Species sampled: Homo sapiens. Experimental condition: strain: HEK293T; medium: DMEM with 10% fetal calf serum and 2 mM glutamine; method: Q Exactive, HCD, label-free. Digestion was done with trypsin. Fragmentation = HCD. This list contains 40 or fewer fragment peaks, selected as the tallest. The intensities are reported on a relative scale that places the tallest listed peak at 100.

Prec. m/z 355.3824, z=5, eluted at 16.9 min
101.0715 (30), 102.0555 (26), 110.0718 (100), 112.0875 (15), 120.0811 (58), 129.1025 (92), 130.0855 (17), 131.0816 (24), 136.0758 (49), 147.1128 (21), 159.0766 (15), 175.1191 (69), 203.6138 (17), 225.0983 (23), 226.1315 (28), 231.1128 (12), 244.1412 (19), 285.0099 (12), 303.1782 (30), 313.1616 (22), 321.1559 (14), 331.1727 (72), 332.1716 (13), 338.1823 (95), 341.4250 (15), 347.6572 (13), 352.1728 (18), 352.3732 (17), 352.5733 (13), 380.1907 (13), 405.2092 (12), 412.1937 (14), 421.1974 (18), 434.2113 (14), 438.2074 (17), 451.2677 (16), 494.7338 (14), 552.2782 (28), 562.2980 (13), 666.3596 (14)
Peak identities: 175.1191 is y1 +R | 338.1823 is y2 +Y | 451.2677 is y3 +I | 666.3596 is y5 +SQ | 244.1412 is b2 +RS | 331.1727 is b3 +S | 321.1559 is y2-NH3 | 562.2980 is y4-NH3 | 226.1315 is b2-H2O | 313.1616 is b3-H2O | 303.1782 is a3 | 225.0983 is int(SH) | 101.0715 is Imm-Q | 110.0718 is Imm-H | 112.0875 is Imm-R-NH3 | 136.0758 is Imm-Y
Likeliest peptide: RSSLSSHSHQSQIYR (90%)
PTMs: none
Chemical formula: C73H117N27O25
Theoretical neutral mass: 1771.8714 Da
Precursor mass error: +2.4 ppm
Protein match: Protein transport protein Sec16A (SEC16A, O15027)
Taxon: Homo sapiens
Measured neutral mass: 1771.876 Da
Residues whose order the peaks leave open: R1-S2, L4-Q10, S11-Q12